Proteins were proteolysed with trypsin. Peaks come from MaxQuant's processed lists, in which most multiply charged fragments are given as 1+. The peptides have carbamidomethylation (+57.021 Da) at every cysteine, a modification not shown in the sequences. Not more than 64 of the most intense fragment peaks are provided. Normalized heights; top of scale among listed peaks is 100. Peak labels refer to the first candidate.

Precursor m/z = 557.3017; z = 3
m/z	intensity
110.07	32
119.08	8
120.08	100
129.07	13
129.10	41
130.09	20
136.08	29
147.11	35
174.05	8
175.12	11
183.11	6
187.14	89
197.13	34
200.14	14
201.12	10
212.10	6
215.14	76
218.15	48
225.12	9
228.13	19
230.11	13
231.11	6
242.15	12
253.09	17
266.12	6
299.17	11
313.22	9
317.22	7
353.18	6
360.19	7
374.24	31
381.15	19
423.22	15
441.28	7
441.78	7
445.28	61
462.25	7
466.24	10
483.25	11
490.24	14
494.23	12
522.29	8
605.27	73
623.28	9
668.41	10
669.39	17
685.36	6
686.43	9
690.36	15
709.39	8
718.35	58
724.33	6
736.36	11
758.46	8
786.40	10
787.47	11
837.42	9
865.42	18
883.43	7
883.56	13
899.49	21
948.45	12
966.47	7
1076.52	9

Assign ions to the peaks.
y1 147.11; y2 218.15; y3 317.22; y4 374.24; y5 445.28; y8 787.47; b6 623.28; b7 736.36; b8 883.43; y1-H2O 129.10; y1-NH3 130.09; y2-H2O 200.14; y2-NH3 201.12; y7-NH3 669.39; b2-H2O 225.12; b4-H2O 353.18; b5-H2O 490.24; b6-H2O 605.27; b7-H2O 718.35; b8-H2O 865.42; b9-H2O 966.47; a2 215.14; internal GA 129.07; internal TQ-H2O 212.10; internal AGV 228.13; internal TQ 230.11; internal QI 242.15; internal HD 253.09; internal GAH 266.12; internal AGVA 299.17; internal GAHD 381.15; immonium H 110.07; immonium F 120.08

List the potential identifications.
EIGAHDLFTQIAGVAK
Confidence in the match: confident, 99%
Runners-up: none close

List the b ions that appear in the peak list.
b6, b7 and b8.

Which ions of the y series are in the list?
y1, y2, y3, y4, y5 and y8.

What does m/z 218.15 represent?
m/z 218.15 is due to y2, that is, the last 2 residues (AK), charge 1+.